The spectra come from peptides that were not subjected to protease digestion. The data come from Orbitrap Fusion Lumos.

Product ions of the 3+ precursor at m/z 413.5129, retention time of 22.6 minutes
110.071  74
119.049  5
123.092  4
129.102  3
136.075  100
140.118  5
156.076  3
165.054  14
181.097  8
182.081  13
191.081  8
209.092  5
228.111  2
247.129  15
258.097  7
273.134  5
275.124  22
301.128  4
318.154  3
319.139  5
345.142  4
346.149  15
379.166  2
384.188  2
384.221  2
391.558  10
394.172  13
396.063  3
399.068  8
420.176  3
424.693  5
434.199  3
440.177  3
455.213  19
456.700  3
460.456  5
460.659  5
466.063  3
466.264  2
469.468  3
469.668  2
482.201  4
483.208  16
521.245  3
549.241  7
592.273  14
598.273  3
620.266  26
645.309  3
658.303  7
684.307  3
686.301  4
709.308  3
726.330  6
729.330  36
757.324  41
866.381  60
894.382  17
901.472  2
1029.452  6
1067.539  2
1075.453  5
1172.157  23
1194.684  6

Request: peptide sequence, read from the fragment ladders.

The precursor, m/z 413.5129 with charge state 3+, has neutral mass 1237.517 Da.

y series, read from the C-terminus, beginning at water plus a proton (19.018):
y1 182.081: +163.063 = Y
y2 345.142: +163.061 = Y
y3 482.201: +137.059 = H
Step from the last y ion to MH+: 756.32 = a stretch that the mass alone does not identify

From the N-terminus, the b series, with one proton (1.007) as its origin:
b2 209.092: +208.085 = possibly A + H (order not shown)
b3 346.149: +137.057 = H
b4 483.208: +137.059 = H
b5 620.266: +137.058 = H
b6 757.324: +137.058 = H
b7 894.382: +137.058 = H
MH+ less water exceeds the last b ion by 326.13, corresponding to tentatively Y + Y

Together the steps give <208.085>HHHHHYY, with each open stretch written as its mass.

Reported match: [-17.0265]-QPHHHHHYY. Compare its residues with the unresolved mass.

208.085 Da is [-17.0265]-QP, whose residues add up to 208.085.
Calculated mass 1237.517 Da; observed 1237.517 Da.

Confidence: 0.99
Peak identities: imm H at 110.071 | imm Y at 136.075 | a_2 at 181.097 | y_1 at 182.081 | b_2-H2O at 191.081 | b_2 at 209.092 | int. HH-CO at 247.129 | int. HY-CO at 273.134 | int. HH at 275.124 | int. HY at 301.128 | a_3 at 318.154 | y_2 at 345.142 | b_3 at 346.149 | b_6^2 at 379.166 | a_4 at 455.213 | y_3 at 482.201 | b_4 at 483.208 | int. HHHH at 549.241 | a_5 at 592.273 | b_5 at 620.266 | a_6 at 729.330 | b_6 at 757.324 | b_7 at 894.382